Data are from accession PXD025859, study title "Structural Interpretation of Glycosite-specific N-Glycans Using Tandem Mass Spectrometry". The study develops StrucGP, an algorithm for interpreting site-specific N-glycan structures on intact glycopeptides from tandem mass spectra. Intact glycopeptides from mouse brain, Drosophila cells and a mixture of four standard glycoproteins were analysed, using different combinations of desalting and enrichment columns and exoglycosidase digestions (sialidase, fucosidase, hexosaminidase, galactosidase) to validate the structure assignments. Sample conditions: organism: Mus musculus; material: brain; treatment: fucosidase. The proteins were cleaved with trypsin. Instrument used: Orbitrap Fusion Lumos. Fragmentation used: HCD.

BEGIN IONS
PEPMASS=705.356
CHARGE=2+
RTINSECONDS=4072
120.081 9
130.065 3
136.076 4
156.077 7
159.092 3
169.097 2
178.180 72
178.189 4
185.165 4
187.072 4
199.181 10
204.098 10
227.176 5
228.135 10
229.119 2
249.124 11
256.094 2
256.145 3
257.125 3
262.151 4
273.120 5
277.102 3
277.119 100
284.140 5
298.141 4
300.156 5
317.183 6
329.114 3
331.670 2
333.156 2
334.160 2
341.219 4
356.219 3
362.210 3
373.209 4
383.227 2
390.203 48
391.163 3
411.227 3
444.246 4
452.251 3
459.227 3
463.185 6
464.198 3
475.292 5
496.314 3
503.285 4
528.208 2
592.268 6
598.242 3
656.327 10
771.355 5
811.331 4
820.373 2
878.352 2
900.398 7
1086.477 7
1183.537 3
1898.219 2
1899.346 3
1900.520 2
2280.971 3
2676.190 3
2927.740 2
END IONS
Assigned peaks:
373.209: y3 +PEK
444.246: y4 +A
656.327: y6 +PD
771.355: y7 +D
900.398: y8 +E
1086.477: y9 +W
1183.537: y10 +P
592.268: y10^2+
227.176: b2 +LL
199.181: a2
159.092: Imm-W
Peptide call: LLPWEDPDAPEK (90%)
Matched intensity: 13%
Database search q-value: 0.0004
Species: Mus musculus